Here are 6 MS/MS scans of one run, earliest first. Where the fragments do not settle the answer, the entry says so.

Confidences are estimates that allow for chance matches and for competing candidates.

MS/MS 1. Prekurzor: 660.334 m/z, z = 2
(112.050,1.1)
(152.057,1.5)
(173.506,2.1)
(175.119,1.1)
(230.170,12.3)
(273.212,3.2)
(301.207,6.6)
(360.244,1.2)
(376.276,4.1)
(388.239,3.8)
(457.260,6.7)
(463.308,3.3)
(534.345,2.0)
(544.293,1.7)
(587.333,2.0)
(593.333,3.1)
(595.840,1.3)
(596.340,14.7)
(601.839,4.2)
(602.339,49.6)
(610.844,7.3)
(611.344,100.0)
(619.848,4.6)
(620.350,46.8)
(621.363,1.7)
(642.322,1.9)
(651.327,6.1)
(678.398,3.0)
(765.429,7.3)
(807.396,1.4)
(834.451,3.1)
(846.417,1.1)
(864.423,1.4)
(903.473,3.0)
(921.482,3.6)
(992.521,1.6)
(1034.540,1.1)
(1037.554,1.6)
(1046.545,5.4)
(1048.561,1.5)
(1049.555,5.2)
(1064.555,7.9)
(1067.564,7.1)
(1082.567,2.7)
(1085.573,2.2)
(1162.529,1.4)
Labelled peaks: [(376.276, "y1+"), (463.308, "y2+"), (534.345, "y3+"), (678.398, "y5+"), (765.429, "y6+"), (301.207, "b1+"), (388.239, "b2+"), (834.451, "y7-H3PO4+"), (921.482, "y8-H3PO4+"), (457.260, "b3-H3PO4+"), (544.293, "b4-H3PO4+"), (846.417, "b8-H3PO4+"), (273.212, "a1+"), (360.244, "a2+"), (611.344, "prec-H3PO4++"), (651.327, "prec-H2O++"), (230.170, "tag ion")]
Ranked matches: {"(+229.16)-ASS(+79.97)SGSASK(+229.16)": "95%"}
Chemical formula: C45[13C]8H93N12[15N]2O22P
Explained intensity: 48%
Cleavages seen: 7 of 8
From protein: Microtubule-associated protein RP/EB family member 2 (MAPRE2, Q15555)
Observed mass: 1318.653 Da
Order taken from the database: G5-S6

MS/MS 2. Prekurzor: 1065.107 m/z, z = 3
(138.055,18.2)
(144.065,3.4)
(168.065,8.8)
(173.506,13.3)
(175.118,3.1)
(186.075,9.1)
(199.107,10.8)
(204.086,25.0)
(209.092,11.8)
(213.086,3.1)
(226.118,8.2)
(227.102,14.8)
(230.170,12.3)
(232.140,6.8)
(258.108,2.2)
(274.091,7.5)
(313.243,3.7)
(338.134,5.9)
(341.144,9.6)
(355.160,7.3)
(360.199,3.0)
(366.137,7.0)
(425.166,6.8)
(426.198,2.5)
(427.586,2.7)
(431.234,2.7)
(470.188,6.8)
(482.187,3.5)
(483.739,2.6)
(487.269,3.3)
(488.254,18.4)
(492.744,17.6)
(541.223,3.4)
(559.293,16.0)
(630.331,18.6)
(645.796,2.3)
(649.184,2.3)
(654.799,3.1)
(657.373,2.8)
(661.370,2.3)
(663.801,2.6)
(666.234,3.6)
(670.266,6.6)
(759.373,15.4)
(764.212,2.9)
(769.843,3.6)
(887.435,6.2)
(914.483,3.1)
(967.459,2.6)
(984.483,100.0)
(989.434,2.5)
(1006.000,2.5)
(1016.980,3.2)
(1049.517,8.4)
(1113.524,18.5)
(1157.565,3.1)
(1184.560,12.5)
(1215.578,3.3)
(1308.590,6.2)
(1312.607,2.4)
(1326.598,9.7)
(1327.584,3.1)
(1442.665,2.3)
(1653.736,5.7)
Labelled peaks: [(175.118, "y1+"), (232.140, "y2+"), (360.199, "y3+"), (431.234, "y4+"), (488.254, "y5+"), (559.293, "y6+"), (630.331, "y7+"), (759.373, "y8+"), (887.435, "y9+"), (984.483, "y10+"), (492.744, "y10++"), (1113.524, "y11+"), (1184.560, "y12+"), (1653.736, "y16+"), (1006.000, "y17++"), (1049.517, "y18++"), (1157.565, "y20++"), (144.065, "b1+"), (967.459, "y10-NH3+"), (483.739, "y10-H2O++"), (769.843, "y15-H2O++"), (227.102, "b2-H3PO4+"), (213.086, "internal PD"), (226.118, "internal PQ"), (258.108, "internal QE"), (341.144, "internal PDQ"), (355.160, "internal EPQ"), (426.198, "internal AEPQ"), (470.188, "internal PDQE"), (541.223, "internal PDQEA"), (657.373, "internal SK(+229.16)PD"), (661.370, "internal SESK(+229.16)"), (670.266, "internal PDQEAE"), (230.170, "tag ion")]
Ranked matches: {"(+42.01)-TT(+79.97)ES(+79.97)GSDSESK(+229.16)PDQEAEPQEAAGAQGR": "25%", "(+42.01)-TT(+79.97)ESGS(+79.97)DSESK(+229.16)PDQEAEPQEAAGAQGR": "25%", "(+42.01)-TTES(+79.97)GS(+79.97)DSESK(+229.16)PDQEAEPQEAAGAQGR": "20%", "(+42.01)-T(+79.97)TES(+79.97)GSDSESK(+229.16)PDQEAEPQEAAGAQGR": "5%", "something unlisted": "25%"}
The doubt is over which residue is modified.
Observed mass: 3192.299 Da

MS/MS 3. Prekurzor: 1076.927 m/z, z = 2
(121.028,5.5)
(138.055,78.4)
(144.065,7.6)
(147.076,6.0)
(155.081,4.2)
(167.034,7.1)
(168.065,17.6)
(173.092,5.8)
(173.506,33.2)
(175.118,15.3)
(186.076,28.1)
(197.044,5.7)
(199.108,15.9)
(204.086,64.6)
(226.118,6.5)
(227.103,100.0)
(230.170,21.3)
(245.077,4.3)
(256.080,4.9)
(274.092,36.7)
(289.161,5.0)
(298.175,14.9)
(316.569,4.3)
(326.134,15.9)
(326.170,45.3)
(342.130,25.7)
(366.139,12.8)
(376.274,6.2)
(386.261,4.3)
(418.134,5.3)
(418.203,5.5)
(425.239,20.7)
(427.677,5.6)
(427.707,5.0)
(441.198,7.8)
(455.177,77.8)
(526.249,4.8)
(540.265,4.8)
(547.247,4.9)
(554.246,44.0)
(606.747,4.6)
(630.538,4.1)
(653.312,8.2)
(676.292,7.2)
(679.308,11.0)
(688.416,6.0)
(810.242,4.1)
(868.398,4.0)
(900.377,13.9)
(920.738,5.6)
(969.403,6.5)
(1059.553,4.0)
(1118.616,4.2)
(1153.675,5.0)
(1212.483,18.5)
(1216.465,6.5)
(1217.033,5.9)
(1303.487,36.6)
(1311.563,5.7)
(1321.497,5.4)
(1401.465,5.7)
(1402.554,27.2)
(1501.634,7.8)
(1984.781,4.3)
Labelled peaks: [(175.118, "y1+"), (289.161, "y2+"), (418.203, "y3+"), (547.247, "y4+"), (676.292, "y5+"), (900.377, "y7+"), (1401.465, "y11+"), (326.134, "b3+"), (455.177, "b4+"), (554.246, "b5+"), (653.312, "b6+"), (969.403, "y8-H3PO4+"), (1216.465, "y10-H3PO4+"), (1303.487, "y11-H3PO4+"), (1402.554, "y12-H3PO4+"), (1501.634, "y13-H3PO4+"), (526.249, "a5+"), (326.170, "internal PEV"), (342.130, "internal DPE"), (425.239, "internal PEVV"), (441.198, "internal DPEV")]
Ranked matches: {"(+42.01)-ADPEVVVSSC(+57.02)S(+79.97)SHEEENR": "90%", "(+42.01)-ADPEVVVSS(+79.97)C(+57.02)SSHEEENR": "5%"}
The doubt is over which residue is modified.
Chemical formula: C82H130N25O39PS
Explained intensity: 39%
Cleavages seen: 11 of 17
From protein: Mucolipin-3 (MCOLN3, Q8TDD5)
Observed mass: 2151.839 Da
Order taken from the database: A1-P3, S8-S11, S12-H13

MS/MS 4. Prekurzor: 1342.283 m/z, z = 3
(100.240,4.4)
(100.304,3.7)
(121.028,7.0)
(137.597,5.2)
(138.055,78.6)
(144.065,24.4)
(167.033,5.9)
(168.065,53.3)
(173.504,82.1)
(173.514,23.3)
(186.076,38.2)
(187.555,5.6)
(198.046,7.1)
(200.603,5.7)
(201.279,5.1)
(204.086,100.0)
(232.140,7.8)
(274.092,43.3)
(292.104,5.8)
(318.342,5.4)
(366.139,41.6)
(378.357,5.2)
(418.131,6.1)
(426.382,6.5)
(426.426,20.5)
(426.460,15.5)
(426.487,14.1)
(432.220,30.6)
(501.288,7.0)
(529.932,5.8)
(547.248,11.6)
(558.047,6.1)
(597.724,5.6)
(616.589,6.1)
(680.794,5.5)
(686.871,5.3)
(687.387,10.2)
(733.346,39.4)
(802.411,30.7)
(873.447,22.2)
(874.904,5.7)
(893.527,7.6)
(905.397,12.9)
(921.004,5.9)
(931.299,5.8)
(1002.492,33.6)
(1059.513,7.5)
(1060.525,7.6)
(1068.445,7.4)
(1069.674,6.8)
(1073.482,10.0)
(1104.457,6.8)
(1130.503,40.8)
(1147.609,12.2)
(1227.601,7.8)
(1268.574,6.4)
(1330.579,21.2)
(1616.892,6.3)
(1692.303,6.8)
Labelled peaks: [(232.140, "y2+"), (432.220, "y4+"), (547.248, "y5+"), (733.346, "y7+"), (905.397, "y9+"), (1073.482, "y11+"), (1130.503, "y12+"), (1330.579, "y14+"), (501.288, "b3+"), (687.387, "b5+"), (802.411, "b6+"), (873.447, "b7+"), (1002.492, "b8+"), (1059.513, "b9+"), (1227.601, "b11+"), (1060.525, "b9+ 13C")]
Ranked matches: {"(+229.16)-VGDSVDAEGPAGDSVDAEGPLGDNIQAEGPAGDSVDAEGR": "90%"}
Chemical formula: C161[13C]4H259N46[15N]O70
Explained intensity: 29%
Cleavages seen: 15 of 39
From protein: Chloride intracellular channel protein 6 (CLIC6, Q96NY7)
Observed mass: 4023.827 Da
Order taken from the database: V1-D3, S4-V5, P10-A11, G12-Q26, A27-E28, P30-A31, G32-D33, S34-V35, A37-E38, G39-R40

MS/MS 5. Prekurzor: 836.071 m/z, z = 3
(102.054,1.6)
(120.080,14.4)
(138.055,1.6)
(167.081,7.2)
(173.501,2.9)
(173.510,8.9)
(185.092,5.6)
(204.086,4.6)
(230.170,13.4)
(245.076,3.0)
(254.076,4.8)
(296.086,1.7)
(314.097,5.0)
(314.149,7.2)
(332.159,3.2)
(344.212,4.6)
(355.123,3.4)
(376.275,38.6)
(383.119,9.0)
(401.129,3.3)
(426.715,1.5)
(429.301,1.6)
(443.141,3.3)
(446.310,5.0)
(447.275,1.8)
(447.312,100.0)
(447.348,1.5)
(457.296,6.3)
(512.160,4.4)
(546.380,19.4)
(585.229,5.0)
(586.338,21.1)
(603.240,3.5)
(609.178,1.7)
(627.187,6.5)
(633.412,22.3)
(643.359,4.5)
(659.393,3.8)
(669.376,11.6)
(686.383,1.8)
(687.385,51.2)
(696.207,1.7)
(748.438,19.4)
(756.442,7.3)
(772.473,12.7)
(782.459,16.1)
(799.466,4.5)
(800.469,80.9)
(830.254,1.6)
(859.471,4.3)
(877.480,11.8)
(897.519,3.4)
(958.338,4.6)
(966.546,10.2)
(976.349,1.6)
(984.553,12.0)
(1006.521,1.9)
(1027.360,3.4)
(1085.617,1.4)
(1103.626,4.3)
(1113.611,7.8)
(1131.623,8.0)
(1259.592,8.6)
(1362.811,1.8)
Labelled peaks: [(376.275, "y1+"), (447.312, "y2+"), (546.380, "y3+"), (633.412, "y4+"), (748.438, "y5+"), (877.480, "y6+"), (1006.521, "y7+"), (344.212, "b1+"), (457.296, "b2+"), (586.338, "b3+"), (687.385, "b4+"), (800.469, "b5+"), (897.519, "b6+"), (984.553, "b7+"), (1131.623, "b8+"), (859.471, "y6-H2O+"), (669.376, "b4-H2O+"), (782.459, "b5-H2O+"), (966.546, "b7-H2O+"), (1113.611, "b8-H2O+"), (429.301, "a2+"), (659.393, "a4+"), (772.473, "a5+"), (1103.626, "a8+"), (167.081, "internal PS-H2O"), (185.092, "internal PS"), (245.076, "internal DE"), (314.149, "internal PSF-H2O"), (332.159, "internal PSF"), (102.054, "imm(E)"), (120.080, "imm(F)"), (230.170, "tag ion")]
Ranked matches: {"(+229.16)-NLETLPSFSS(+79.97)DEEDSVAK(+229.16)": "60%", "(+229.16)-NLETLPSFS(+79.97)SDEEDSVAK(+229.16)": "35%"}
The doubt is over which residue is modified.
From protein: Proline-rich protein 12 (PRR12, Q9ULL5)
Observed mass: 2505.191 Da

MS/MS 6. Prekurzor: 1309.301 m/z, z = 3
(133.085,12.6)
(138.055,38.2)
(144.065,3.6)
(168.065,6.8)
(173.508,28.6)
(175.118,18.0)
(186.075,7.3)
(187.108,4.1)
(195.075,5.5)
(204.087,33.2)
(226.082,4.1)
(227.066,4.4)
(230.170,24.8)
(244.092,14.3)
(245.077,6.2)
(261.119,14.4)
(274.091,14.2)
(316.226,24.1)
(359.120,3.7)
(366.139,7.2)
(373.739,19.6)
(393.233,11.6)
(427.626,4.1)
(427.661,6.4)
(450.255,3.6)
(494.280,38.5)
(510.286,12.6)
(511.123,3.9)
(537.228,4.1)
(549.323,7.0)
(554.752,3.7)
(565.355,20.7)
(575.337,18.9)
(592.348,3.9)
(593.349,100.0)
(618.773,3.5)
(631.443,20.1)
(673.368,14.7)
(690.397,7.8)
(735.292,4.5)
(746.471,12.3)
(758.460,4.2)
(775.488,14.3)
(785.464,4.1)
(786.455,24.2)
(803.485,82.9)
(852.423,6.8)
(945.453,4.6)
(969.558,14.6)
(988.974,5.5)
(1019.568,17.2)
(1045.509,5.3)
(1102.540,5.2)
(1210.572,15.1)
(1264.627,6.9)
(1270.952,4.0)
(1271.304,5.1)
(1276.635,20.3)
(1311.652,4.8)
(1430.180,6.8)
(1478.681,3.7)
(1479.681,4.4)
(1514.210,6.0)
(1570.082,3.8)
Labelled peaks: [(175.118, "y1+"), (631.443, "y3+"), (316.226, "y3++"), (746.471, "y4+"), (373.739, "y4++"), (1019.568, "y7+"), (510.286, "y7++"), (852.423, "y13++"), (945.453, "y15++"), (988.974, "y16++"), (1045.509, "y17++"), (1102.540, "y18++"), (1210.572, "y20++"), (1430.180, "y24++"), (393.233, "b1+"), (494.280, "b2+"), (593.349, "b3+"), (690.397, "b4+"), (803.485, "b5+"), (575.337, "b3-H2O+"), (969.558, "b7-H3PO4+"), (565.355, "a3+"), (775.488, "a5+"), (1276.635, "prec-H3PO4+++"), (244.092, "internal QD"), (230.170, "tag ion")]
Ranked matches: {"(+229.16)-YTVPLPS(+79.97)PVQDSENLSGESGTFYEGTDDK(+229.16)VR": "98%"}
Chemical formula: C163[13C]8H264N39[15N]2O62P
Explained intensity: 63%
Cleavages seen: 16 of 30
From protein: Microtubule-associated protein 2 (MAP2, P11137)
Observed mass: 3924.881 Da
Order taken from the database: P6-S7, P8-D11, S12-E13, G17-E18, S19-E24, G25-D27, K29-V30

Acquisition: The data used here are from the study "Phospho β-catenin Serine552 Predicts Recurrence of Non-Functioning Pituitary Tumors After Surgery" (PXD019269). Derived from Homo sapiens. Sample details: material: pituitary tumour tissue; clinical group: non-functioning pituitary tumour; extract: TiO2 phosphopeptide enrichment; tmt channels: non-invasive/non-recurrent (126), invasive (127, 129), recurrent (130); fraction: bRPLC fraction 11. Protease for the digest: trypsin. Tandem mass spectra were obtained on LTQ Orbitrap by means of HCD fragmentation.